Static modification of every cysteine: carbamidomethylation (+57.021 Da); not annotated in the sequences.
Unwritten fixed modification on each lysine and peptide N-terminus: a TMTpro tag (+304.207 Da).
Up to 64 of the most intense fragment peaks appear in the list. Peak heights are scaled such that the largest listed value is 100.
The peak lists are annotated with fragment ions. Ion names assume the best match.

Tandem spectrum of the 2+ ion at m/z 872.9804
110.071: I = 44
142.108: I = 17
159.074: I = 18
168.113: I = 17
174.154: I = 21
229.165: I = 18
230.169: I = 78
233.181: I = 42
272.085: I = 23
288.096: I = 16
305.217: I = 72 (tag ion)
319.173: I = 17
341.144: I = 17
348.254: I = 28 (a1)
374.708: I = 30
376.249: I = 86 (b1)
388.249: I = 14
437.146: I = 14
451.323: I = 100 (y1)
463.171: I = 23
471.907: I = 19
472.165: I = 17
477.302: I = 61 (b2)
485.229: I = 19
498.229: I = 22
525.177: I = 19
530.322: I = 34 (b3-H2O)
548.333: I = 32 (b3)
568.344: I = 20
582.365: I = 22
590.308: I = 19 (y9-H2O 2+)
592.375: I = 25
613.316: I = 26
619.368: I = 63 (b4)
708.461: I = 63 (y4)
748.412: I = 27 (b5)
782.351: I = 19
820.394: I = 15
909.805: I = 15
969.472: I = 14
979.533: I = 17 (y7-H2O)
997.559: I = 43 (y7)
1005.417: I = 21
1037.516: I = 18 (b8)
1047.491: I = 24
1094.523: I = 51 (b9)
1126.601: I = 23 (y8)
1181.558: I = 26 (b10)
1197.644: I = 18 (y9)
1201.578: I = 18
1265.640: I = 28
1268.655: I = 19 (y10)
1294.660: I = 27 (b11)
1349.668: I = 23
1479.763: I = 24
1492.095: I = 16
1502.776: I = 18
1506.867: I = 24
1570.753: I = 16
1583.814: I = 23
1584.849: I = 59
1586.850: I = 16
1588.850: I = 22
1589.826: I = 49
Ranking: {"ATAAESSDGSIK": 0.99}
PTMs: only the fixed ones
Precursor mass error: -2.1 ppm
Measured neutral mass: 1743.946 Da
Residues the ladder does not order: S6-D8

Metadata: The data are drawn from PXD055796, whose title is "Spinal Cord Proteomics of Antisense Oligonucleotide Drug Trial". Sample organism: Homo sapiens. Sample details: run type: fraction series; material: spinal cord tissue; extract: high-pH reversed-phase peptide fraction; fraction: 62. The peptides come from proteins digested with trypsin. Acquisition: HCD on Orbitrap Astral.